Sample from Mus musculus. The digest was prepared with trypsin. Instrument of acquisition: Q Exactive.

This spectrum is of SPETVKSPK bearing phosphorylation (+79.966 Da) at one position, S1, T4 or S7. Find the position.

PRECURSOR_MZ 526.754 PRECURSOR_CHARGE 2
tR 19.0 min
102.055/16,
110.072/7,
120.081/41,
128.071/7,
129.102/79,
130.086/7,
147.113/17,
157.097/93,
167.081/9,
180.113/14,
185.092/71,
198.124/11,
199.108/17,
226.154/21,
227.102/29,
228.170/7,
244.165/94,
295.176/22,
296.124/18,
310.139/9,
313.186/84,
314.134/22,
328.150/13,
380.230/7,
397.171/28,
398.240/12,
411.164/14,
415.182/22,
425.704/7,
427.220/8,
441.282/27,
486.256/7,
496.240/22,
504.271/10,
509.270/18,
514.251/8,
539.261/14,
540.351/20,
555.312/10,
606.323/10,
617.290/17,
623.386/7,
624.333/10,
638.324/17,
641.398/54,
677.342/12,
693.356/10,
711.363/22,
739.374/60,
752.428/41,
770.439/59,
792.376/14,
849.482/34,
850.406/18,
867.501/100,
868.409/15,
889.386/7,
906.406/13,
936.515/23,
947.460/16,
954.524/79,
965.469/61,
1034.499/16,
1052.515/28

Ion evidence (b4 at 415.182, y4 at 539.261 and y5 at 638.324) fits S7, not T4. b2 at 185.092, y6 at 739.374 and y8 at 965.469: consistent with S7, not with S1. The modified residue is S7: SPETVKS(ph)PK.

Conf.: 99%
Fragment ions:
m/z 102.06: Imm-E
m/z 129.10: y1-H2O
m/z 130.09: y1-NH3
m/z 147.11: y1
m/z 157.10: a2
m/z 167.08: b2-H2O
m/z 185.09: b2
m/z 199.11: internal PE-CO
m/z 226.15: y2-H2O
m/z 227.10: internal PE
m/z 228.17: internal VK
m/z 244.17: y2
m/z 296.12: b3-H2O
m/z 310.14: internal PET-H2O
m/z 313.19: y3-H3PO4
m/z 314.13: b3
m/z 328.15: internal PET
m/z 397.17: b4-H2O
m/z 411.16: y3
m/z 415.18: b4
m/z 425.70: y7-H2O^2+
m/z 427.22: internal PETV
m/z 441.28: y4-H3PO4
m/z 486.26: a5
m/z 496.24: b5-H2O
m/z 514.25: b5
m/z 539.26: y4
m/z 540.35: y5-H3PO4
m/z 555.31: internal PETVK
m/z 624.33: b6-H2O
m/z 638.32: y5
m/z 641.40: y6-H3PO4
m/z 711.36: b7-H3PO4
m/z 739.37: y6
m/z 770.44: y7-H3PO4
m/z 850.41: y7-H2O
m/z 867.50: y8-H3PO4
m/z 868.41: y7
m/z 947.46: y8-H2O
m/z 965.47: y8